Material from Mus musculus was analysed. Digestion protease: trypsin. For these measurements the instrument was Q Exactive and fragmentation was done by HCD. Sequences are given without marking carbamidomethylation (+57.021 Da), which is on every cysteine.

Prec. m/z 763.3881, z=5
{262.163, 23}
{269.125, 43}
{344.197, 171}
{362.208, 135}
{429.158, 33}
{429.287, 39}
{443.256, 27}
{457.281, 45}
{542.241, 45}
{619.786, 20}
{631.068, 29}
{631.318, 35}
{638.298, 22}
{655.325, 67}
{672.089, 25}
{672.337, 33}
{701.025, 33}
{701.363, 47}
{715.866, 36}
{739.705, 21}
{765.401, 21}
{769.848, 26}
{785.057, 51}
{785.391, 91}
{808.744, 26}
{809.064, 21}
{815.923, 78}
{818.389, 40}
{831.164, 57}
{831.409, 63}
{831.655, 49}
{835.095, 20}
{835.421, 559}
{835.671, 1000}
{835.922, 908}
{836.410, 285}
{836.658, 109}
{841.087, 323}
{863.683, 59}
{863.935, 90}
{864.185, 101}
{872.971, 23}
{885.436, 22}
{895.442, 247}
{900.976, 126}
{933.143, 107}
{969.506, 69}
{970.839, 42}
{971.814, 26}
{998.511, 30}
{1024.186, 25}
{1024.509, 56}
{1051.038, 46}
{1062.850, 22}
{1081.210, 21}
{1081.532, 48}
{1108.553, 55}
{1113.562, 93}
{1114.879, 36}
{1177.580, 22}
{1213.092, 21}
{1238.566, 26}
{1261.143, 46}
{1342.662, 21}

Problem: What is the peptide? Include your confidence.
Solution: IFTLPGNCLIYPAHDYHGLTVSTVEEERTLNPR (confidence 0.99)

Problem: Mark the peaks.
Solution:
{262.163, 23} n/a
{269.125, 43} internal PGN
{344.197, 171} b3-H2O
{362.208, 135} b3
{429.158, 33} internal PGNC
{429.287, 39} n/a
{443.256, 27} y7++
{457.281, 45} b4-H2O
{542.241, 45} internal PGNCL
{619.786, 20} n/a
{631.068, 29} n/a
{631.318, 35} n/a
{638.298, 22} n/a
{655.325, 67} internal PGNCLI
{672.089, 25} n/a
{672.337, 33} n/a
{701.025, 33} y18+++
{701.363, 47} y18+++ 13C
{715.866, 36} y12++
{739.705, 21} n/a
{765.401, 21} y13++
{769.848, 26} n/a
{785.057, 51} y20+++
{785.391, 91} y20+++ 13C
{808.744, 26} y21+++
{809.064, 21} n/a
{815.923, 78} y14++
{818.389, 40} n/a
{831.164, 57} n/a
{831.409, 63} n/a
{831.655, 49} n/a
{835.095, 20} n/a
{835.421, 559} n/a
{835.671, 1000} n/a
{835.922, 908} n/a
{836.410, 285} n/a
{836.658, 109} n/a
{841.087, 323} y22+++
{863.683, 59} n/a
{863.935, 90} n/a
{864.185, 101} n/a
{872.971, 23} n/a
{885.436, 22} b8-H2O
{895.442, 247} y23+++
{900.976, 126} y16++
{933.143, 107} y24+++
{969.506, 69} y17++
{970.839, 42} y25+++
{971.814, 26} n/a
{998.511, 30} b9-H2O
{1024.186, 25} y26+++
{1024.509, 56} n/a
{1051.038, 46} y18++
{1062.850, 22} n/a
{1081.210, 21} y28+++
{1081.532, 48} n/a
{1108.553, 55} y19++
{1113.562, 93} y29+++
{1114.879, 36} n/a
{1177.580, 22} n/a
{1213.092, 21} n/a
{1238.566, 26} n/a
{1261.143, 46} y22++
{1342.662, 21} y23++

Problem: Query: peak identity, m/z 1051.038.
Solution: What appears at m/z 1051.038 is y18++, namely the last 18 residues (YHGLTVSTVEEERTLNPR), charge 2+.

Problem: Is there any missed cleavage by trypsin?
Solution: Yes, 1; the enzyme did not cut after R28.

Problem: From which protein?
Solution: Persulfide dioxygenase ETHE1, mitochondrial (Ethe1, Q9DCM0), residues 182 to 214.

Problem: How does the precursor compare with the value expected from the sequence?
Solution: The calculated m/z is 763.3871, so the error is +1.3 ppm.